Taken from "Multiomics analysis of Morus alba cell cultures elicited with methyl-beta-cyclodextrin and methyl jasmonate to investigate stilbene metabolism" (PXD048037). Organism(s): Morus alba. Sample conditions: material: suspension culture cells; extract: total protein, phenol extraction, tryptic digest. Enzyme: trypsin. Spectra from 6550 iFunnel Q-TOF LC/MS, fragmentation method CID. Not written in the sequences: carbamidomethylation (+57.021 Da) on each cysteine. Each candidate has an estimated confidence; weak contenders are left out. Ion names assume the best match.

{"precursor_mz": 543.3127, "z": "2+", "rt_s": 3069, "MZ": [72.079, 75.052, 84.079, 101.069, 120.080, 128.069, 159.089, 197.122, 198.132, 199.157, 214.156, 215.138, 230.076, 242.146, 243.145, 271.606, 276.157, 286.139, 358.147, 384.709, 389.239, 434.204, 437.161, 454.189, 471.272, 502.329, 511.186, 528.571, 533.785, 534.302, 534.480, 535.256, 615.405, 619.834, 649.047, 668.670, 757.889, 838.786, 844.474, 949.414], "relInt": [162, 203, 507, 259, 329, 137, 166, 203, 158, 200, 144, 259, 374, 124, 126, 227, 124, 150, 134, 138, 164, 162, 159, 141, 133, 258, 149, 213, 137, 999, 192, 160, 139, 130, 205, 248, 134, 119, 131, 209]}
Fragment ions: 276.157 y2 +EK; 389.239 y3 +I; 502.329 y4 +L; 615.405 y5 +L; 844.474 y7 +ND; 242.146 b2 +QL; 454.189 b4-NH3; 214.156 a2; 534.302 p-H2O 2+; 84.079 immonium K-NH3
Best candidate: QLNDLLIEK
Est. probability: 99%
Competing matches: none in contention
Mods: none
Chemical formula: C48H84N12O16
Theoretical neutral mass: 1084.6128 Da
Bond coverage: 5 of 8